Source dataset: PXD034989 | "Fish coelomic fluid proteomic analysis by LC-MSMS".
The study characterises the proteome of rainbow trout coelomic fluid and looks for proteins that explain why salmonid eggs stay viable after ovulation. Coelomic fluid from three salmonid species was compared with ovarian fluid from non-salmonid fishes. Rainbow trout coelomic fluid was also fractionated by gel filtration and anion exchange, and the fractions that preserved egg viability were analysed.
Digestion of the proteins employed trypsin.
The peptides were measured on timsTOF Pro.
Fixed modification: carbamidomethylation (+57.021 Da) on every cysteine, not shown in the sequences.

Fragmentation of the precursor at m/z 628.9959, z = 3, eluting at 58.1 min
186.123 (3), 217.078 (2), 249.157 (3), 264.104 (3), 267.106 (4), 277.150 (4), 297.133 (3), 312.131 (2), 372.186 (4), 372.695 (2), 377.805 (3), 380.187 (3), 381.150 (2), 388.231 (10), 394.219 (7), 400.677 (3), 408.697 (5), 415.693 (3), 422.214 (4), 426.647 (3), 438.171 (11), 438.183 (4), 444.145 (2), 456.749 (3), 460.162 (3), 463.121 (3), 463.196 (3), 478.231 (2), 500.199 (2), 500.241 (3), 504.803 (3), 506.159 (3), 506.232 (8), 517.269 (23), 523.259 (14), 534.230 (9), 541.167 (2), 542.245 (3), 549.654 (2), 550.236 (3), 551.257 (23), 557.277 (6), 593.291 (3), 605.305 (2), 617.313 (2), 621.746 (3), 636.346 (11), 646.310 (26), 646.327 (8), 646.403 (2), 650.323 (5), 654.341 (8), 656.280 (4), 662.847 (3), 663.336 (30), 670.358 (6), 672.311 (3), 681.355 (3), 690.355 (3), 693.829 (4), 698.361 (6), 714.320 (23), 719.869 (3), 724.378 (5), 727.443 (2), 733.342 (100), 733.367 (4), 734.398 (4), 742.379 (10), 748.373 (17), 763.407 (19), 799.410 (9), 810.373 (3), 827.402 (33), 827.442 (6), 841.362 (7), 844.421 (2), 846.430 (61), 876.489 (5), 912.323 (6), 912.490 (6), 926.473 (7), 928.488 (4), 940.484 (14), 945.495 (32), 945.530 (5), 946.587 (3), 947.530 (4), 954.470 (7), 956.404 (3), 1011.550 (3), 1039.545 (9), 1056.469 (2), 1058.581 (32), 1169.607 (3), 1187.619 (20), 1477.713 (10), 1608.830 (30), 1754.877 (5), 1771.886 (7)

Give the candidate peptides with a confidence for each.
LYLGNHEIVLSEENVR
Assignment confidence: high, 99%
Other possibilities: -

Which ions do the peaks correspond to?
249.157  a2
267.106  int HE
277.150  b2
381.150  int NHE
388.231  y3
422.214  int LGNH
438.171  int GNHE
460.162  int SEEN
500.241  y4-NH3
517.269  y4
646.310  y5
654.341  y11-NH3++
662.847  y11++
698.361  b6
719.869  y12++
733.342  y6
748.373  y13++
799.410  a7
810.373  b7-NH3
827.402  b7
846.430  y7
912.490  a8
940.484  b8
945.495  y8
1011.550  a9
1039.545  b9
1058.581  y9
1169.607  y10-H2O
1187.619  y10
1477.713  y13-H2O
1608.830  y14
1754.877  y15-NH3
1771.886  y15

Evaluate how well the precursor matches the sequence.
Error in ppm: -4.4 (calculated m/z 628.9987).

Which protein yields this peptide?
VWFD domain-containing protein (A0A8D0CRE4, Sander lucioperca), residues 848 to 863 (other genes whose proteins hold it: 2).

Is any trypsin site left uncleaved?
Zero.

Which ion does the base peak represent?
It is y6 at m/z 733.342: the last 6 residues (SEENVR), charge 1+.